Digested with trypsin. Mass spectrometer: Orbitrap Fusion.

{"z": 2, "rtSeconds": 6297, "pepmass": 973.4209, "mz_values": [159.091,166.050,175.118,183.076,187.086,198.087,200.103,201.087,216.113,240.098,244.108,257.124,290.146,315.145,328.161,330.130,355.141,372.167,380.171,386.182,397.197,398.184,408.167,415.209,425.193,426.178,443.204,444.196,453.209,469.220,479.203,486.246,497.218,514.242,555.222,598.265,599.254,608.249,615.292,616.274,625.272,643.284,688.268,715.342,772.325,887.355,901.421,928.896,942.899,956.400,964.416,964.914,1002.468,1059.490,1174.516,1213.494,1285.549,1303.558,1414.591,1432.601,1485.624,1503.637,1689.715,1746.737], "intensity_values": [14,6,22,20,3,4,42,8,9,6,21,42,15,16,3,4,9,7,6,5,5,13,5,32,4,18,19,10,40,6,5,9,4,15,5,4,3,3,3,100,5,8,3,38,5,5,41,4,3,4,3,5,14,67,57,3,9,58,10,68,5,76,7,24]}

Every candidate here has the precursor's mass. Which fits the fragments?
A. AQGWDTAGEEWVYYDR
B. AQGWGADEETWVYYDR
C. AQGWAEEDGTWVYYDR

Answer: C

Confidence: 99%
Annotated peaks:
159.091,immonium W
175.118,y1
183.076,b2-NH3
200.103,b2
201.087,AE internal
216.113,GW-CO internal
240.098,b3-NH3
244.108,GW internal
257.124,b3
290.146,y2
315.145,GWA internal
330.130,AEE internal
372.167,QGW internal
415.209,a4
425.193,b4-H2O
426.178,b4-NH3
443.204,b4
453.209,y3
486.246,a5
497.218,b5-NH3
514.242,b5
598.265,y4-H2O
615.292,a6
616.274,y4
625.272,b6-H2O
643.284,b6
715.342,y5
772.325,b7
887.355,b8
901.421,y6
928.896,y15-H2O²⁺
964.416,prec-H2O²⁺
964.914,prec-NH3²⁺
1002.468,y7
1059.490,y8
1174.516,y9
1213.494,b11-H2O
1285.549,y10-H2O
1303.558,y10
1414.591,y11-H2O
1432.601,y11
1485.624,y12-H2O
1503.637,y12
1689.715,y13
1746.737,y14